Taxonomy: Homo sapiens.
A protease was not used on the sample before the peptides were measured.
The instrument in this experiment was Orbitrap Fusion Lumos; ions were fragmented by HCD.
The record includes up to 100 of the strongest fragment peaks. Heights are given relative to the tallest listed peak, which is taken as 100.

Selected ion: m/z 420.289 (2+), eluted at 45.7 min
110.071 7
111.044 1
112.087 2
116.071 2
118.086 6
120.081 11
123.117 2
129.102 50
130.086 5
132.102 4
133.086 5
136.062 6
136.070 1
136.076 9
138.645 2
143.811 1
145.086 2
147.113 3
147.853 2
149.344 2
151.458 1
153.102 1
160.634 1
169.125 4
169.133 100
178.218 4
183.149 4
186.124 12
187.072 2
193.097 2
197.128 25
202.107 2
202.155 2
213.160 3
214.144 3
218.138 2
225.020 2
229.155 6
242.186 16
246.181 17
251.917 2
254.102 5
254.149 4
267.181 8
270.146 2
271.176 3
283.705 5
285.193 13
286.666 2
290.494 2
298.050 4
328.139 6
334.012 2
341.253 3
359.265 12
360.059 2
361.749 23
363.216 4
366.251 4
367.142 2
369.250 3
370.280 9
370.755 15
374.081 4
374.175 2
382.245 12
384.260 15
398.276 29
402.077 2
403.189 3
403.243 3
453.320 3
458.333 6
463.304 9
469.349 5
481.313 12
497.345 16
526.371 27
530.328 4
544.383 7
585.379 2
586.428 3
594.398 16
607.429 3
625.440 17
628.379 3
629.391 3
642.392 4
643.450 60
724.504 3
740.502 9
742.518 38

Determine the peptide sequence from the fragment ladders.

The precursor's neutral mass is 838.563 Da, given m/z 420.289 and charge 2+.

Take water plus a proton (19.018) as the start and read the y series from the C-terminus:
y1 118.086: +99.068 = V
y2 246.181: +128.095 = K
y3 359.265: +113.084 = L/I
y4 458.333: +99.068 = V
y5 586.428: +128.095 = K
y6 643.450: +57.022 = G
y7 742.518: +99.068 = V
Intact peptide (MH+) less the final y ion: 97.05 = P

b series | from N-terminus | start H+ (1.007):
b2 197.128: +196.121 = a gap (could be P + V, in either order)
b3 254.149: +57.021 = G
b4 382.245: +128.096 = K
b5 481.313: +99.068 = V
b6 594.398: +113.085 = L/I
Final b -> MH+ less water: 227.16 = a gap (could be K + V, in either order)

The peptide matched here is PVGKVLKV; its mass is calculated as 838.564 Da. Telling L from I takes more than these masses.

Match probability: 99%
Interpreted peaks:
y1: 118.086
a2: 169.133
int GK: 186.124
b2: 197.128
int VL: 213.160
y2-NH3: 229.155
int LK: 242.186
y2: 246.181
b3: 254.149
int VGK: 285.193
y3-H2O: 341.253
y3: 359.265
b7(2+): 361.749
b4: 382.245
int VGKV: 384.260
int GKVL: 398.276
a5: 453.320
y4: 458.333
b5-H2O: 463.304
int KVLK: 469.349
b5: 481.313
y5: 586.428
b6: 594.398
y6: 643.450
y7: 742.518